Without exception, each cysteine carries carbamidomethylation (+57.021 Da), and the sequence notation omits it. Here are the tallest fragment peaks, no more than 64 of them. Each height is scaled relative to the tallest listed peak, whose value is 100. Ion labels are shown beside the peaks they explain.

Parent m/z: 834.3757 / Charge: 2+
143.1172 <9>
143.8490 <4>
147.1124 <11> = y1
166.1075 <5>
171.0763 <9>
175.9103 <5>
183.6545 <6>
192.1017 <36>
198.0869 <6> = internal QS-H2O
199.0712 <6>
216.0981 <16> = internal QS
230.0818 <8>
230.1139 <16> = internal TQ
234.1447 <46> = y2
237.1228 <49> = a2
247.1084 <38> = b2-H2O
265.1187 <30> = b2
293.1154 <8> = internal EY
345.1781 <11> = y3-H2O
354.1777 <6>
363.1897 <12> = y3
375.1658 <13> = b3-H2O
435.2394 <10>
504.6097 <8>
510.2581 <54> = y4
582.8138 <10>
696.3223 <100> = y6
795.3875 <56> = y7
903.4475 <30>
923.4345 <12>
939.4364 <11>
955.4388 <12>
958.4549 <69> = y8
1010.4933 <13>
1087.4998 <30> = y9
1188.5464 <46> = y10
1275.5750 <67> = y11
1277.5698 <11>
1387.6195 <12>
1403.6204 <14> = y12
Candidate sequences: {"YTQSTEYVGEFESK": 0.99}
Calculated monoisotopic mass: 1666.7362 Da
Share of listed intensity explained: 76%
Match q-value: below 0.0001
From protein: Uncharacterized protein (Bd1584, Q6MMP2)
Measured neutral mass: 1666.737 Da
Order taken from the database: Y1-T2, G9-E10

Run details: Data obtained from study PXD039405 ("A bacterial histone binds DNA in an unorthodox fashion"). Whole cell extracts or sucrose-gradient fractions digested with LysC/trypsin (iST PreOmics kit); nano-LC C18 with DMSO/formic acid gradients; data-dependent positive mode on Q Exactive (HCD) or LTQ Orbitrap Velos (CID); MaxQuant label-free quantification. Sample conditions: organism: Bdellovibrio bacteriovorus; material: cells; extract: whole cell extract; method: Q Exactive, HCD, 120 min gradient. Peptides were produced with trypsin as the protease. The peptide ions were fragmented by HCD.